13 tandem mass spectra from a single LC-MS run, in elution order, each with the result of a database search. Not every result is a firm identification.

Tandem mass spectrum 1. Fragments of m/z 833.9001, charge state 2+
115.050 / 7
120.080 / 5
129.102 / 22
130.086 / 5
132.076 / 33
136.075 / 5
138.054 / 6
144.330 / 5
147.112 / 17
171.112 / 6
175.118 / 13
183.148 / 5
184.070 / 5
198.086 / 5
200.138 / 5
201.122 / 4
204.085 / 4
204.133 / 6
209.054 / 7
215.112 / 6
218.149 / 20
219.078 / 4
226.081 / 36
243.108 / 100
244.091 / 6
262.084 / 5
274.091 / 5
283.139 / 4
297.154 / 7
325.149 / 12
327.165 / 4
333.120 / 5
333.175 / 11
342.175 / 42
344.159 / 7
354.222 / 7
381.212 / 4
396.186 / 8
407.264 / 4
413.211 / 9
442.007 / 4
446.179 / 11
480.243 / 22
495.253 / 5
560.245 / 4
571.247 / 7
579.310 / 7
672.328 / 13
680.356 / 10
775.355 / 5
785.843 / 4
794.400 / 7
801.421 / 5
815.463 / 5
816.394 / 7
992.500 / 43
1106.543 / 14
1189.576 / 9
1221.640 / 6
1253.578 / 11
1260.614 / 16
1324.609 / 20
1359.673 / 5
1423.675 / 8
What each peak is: no ion series assigned
Leading candidate: not identified

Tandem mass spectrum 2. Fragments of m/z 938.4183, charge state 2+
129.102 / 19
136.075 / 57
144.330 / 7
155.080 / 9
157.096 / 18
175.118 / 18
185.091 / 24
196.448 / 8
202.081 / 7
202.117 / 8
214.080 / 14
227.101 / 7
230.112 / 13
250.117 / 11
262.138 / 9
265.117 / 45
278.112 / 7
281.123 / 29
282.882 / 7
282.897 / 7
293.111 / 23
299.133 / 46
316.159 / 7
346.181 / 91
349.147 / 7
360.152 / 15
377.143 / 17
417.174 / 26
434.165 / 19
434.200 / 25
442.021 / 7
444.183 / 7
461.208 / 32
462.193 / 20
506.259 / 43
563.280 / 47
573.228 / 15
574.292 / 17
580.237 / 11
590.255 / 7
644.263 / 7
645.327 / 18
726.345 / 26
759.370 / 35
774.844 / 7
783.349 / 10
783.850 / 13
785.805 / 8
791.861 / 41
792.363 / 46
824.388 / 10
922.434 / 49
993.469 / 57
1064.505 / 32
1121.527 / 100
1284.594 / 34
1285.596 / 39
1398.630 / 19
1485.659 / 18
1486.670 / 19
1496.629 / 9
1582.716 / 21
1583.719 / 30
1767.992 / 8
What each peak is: no ion series assigned
Leading candidate: no reliable match
Part of the spectrum fits: YEPSNYGAAYNAIDGNR (2+), giving y1+ 175.118, b2+ 293.111, y3+ 346.181, y4+ 461.208, y5+ 574.292, y6+ 645.327, y7+ 759.370, y8+ 922.434, y9+ 993.469, y10+ 1064.505, y11+ 1121.527, y12+ 1284.594, y15+ 1582.716

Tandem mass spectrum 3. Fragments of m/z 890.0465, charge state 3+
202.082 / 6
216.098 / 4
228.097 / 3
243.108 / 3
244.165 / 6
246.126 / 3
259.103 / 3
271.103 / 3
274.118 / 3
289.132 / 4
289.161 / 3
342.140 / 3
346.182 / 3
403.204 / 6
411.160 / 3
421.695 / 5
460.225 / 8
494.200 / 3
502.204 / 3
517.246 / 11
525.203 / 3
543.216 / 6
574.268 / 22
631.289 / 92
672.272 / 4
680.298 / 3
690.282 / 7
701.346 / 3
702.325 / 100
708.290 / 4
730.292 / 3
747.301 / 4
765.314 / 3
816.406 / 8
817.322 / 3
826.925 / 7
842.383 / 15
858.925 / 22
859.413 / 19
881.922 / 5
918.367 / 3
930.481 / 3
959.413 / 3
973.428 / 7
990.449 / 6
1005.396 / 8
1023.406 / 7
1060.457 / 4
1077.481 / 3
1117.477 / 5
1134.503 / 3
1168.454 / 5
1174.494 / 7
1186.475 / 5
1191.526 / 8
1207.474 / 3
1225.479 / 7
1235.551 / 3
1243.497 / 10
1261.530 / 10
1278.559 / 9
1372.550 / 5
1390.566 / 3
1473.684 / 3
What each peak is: no ion series assigned
Leading candidate: unassigned

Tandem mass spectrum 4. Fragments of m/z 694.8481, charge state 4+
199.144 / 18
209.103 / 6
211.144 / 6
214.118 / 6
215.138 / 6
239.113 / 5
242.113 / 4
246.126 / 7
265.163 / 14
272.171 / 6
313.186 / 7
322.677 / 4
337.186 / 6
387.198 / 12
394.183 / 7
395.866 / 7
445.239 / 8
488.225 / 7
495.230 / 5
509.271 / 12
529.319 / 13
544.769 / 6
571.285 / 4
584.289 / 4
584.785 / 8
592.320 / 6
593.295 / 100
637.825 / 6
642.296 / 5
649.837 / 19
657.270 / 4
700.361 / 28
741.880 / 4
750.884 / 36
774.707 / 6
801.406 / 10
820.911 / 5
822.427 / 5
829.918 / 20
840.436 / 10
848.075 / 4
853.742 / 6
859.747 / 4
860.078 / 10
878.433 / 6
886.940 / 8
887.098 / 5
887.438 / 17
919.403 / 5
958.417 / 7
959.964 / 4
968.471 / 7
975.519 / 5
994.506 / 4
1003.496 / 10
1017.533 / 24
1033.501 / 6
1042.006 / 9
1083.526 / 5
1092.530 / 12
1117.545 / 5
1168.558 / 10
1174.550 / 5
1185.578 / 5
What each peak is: no ion series assigned
Leading candidate: none found

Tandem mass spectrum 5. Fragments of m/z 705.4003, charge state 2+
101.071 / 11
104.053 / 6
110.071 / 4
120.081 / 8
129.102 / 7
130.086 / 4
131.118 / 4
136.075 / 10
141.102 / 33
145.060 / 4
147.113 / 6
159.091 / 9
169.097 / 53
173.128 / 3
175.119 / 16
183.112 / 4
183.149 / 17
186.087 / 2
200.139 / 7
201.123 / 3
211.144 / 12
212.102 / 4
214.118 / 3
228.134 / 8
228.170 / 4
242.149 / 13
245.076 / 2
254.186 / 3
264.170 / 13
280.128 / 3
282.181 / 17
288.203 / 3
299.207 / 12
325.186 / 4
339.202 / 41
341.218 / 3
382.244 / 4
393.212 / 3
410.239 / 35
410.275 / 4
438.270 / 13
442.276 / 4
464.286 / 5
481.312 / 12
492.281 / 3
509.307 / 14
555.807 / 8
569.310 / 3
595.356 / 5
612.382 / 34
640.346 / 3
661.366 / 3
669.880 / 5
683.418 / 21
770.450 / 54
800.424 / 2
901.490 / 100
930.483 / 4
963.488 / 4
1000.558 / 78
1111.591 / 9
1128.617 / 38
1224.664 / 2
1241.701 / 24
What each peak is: no ion series assigned
Leading candidate: no confident match

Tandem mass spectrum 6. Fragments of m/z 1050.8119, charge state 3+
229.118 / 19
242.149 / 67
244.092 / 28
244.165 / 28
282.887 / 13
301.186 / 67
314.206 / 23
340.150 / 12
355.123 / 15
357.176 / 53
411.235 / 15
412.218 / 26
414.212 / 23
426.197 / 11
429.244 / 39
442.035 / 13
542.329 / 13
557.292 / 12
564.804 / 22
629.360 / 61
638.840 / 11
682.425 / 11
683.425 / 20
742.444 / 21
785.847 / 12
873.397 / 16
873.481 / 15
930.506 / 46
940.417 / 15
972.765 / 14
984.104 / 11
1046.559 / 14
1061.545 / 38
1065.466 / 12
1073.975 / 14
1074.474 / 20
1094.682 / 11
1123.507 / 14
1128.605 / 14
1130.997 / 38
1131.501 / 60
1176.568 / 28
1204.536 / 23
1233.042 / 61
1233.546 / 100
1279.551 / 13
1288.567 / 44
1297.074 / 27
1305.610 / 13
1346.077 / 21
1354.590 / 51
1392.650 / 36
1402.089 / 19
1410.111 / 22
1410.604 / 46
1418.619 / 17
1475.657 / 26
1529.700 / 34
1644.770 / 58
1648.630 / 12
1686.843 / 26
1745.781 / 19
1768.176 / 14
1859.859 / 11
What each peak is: no ion series assigned
Leading candidate: no confident match

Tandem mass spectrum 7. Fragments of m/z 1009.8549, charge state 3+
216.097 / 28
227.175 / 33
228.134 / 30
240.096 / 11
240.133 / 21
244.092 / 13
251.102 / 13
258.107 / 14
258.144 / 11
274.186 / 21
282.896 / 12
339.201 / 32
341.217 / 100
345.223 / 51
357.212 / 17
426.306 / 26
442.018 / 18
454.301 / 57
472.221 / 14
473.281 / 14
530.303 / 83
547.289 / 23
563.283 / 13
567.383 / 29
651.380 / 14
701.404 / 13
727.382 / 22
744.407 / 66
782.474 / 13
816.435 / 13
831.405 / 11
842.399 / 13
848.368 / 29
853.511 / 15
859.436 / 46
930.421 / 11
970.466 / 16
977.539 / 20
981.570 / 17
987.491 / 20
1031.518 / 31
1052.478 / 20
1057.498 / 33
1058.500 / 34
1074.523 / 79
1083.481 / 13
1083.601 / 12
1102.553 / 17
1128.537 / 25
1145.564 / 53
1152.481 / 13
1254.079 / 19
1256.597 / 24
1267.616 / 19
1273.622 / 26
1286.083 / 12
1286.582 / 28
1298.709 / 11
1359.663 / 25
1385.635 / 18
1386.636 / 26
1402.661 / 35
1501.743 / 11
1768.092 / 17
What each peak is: no ion series assigned
Leading candidate: no confident match

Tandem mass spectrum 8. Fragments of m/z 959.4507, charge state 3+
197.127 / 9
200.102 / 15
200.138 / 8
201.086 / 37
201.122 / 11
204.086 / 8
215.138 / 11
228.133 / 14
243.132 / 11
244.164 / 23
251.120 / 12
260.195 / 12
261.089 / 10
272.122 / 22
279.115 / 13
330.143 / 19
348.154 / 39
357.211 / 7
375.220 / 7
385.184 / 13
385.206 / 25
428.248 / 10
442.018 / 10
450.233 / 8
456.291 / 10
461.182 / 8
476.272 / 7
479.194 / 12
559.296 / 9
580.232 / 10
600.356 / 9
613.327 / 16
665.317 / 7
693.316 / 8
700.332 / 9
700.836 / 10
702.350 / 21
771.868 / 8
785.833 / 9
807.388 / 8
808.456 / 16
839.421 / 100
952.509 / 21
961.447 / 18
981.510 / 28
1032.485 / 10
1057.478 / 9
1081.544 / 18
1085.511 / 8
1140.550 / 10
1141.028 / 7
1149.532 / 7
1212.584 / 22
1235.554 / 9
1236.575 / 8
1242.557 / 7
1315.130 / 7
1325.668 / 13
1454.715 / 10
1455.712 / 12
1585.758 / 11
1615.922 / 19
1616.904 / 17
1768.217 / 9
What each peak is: no ion series assigned
Leading candidate: unidentified
Part of the spectrum fits: EAFMVQAQEQQMELMEIPEHTDLK (3+), giving b2+ 201.086, y2+ 260.195, b3+ 348.154, y4+ 476.272, b4+ 479.194, y5+ 613.327, y7+ 839.421, y8+ 952.509, y12+ 1454.715, y13+ 1585.758

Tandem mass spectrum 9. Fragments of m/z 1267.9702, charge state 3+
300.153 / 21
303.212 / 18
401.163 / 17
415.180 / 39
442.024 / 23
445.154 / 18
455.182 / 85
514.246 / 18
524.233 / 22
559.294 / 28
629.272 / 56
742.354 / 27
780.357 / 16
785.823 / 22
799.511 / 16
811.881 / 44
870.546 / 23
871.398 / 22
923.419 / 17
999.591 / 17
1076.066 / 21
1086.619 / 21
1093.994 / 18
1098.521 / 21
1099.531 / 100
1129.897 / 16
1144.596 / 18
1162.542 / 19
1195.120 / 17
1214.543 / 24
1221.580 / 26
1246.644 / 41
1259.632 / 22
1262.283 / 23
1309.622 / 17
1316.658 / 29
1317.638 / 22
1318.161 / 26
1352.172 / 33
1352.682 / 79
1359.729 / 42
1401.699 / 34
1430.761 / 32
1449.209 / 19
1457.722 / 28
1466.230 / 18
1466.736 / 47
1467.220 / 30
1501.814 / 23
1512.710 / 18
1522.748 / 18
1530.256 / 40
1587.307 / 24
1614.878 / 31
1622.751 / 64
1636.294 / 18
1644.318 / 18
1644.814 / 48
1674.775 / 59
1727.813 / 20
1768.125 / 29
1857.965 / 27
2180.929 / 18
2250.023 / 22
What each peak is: no ion series assigned
Leading candidate: not identified

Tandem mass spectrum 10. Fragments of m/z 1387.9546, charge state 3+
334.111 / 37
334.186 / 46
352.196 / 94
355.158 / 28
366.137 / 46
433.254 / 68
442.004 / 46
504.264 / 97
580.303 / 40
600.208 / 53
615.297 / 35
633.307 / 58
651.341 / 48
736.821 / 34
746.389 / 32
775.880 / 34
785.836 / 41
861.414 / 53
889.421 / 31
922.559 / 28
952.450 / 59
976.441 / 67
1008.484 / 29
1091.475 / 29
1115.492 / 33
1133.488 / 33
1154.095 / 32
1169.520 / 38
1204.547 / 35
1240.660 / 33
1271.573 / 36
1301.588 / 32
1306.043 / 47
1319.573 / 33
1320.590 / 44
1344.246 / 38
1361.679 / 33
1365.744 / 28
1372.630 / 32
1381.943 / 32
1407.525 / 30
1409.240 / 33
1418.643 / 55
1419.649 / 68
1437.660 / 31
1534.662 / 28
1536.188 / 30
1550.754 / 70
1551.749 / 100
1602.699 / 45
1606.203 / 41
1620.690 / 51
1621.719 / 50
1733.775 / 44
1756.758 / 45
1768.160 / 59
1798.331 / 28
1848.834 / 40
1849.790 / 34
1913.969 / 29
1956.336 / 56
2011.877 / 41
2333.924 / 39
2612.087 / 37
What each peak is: no ion series assigned
Leading candidate: not identified

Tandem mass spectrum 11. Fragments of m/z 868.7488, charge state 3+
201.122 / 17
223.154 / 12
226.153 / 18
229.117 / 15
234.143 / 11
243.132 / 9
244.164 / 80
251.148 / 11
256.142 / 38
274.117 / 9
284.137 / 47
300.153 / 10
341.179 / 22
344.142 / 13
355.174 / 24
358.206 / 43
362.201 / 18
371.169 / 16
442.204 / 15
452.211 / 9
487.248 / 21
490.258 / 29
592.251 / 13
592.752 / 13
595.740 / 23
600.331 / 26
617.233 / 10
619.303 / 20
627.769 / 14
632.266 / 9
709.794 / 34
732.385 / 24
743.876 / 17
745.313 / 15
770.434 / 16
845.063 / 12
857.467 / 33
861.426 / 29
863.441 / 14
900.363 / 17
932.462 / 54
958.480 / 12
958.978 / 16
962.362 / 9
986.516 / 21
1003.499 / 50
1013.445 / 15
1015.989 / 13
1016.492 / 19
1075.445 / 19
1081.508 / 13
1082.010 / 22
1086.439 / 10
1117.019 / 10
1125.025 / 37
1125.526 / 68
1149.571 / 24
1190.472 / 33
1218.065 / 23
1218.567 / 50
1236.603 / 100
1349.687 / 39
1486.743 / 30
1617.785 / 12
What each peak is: no ion series assigned
Leading candidate: not identified

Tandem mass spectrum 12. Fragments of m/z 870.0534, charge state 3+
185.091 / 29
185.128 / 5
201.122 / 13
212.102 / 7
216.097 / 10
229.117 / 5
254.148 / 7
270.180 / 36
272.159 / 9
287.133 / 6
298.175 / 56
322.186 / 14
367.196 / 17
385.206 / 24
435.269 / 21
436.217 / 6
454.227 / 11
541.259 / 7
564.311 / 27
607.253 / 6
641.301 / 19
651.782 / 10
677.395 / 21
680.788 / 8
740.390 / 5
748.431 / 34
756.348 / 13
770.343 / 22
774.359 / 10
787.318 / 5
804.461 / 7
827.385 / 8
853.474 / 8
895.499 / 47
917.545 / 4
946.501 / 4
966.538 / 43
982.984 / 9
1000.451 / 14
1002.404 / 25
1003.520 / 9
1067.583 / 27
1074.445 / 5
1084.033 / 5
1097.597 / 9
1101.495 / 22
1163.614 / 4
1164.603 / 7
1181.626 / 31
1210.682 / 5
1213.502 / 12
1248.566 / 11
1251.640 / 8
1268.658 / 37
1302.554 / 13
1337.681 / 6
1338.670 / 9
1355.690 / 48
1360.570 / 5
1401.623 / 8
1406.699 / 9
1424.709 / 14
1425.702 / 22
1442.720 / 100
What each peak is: no ion series assigned
Leading candidate: unidentified

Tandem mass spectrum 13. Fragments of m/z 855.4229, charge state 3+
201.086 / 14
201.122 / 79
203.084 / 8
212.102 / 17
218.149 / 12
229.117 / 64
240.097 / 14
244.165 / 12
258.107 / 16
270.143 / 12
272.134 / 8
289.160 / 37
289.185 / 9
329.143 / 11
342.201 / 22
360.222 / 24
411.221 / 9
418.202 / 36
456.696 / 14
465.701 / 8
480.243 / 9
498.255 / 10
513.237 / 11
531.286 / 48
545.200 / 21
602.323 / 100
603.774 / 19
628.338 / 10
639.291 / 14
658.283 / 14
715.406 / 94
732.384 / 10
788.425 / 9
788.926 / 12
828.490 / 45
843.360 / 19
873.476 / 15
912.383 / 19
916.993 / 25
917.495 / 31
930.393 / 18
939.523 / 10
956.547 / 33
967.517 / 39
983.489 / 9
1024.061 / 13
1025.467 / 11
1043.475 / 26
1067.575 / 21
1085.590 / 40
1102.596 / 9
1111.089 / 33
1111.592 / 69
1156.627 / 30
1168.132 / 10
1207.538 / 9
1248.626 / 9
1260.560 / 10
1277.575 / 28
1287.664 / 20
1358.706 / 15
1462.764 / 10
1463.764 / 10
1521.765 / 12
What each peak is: no ion series assigned
Leading candidate: no reliable match
Part of the spectrum fits: DLISSLTSGLLTIGDRFGGALDAAAK (3+), giving y2+ 218.149, b2+ 229.117, y3+ 289.185, b3+ 342.201, y4+ 360.222, y13+ 1248.626, y15+ 1462.764

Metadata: Organism: Sparus aurata. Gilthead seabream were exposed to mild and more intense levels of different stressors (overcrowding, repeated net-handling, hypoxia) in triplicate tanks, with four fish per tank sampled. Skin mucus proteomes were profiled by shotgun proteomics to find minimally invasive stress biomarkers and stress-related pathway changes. Experimental condition: material: skin mucus; treatment: hypoxia. Digested with trypsin. Acquired on Q Exactive.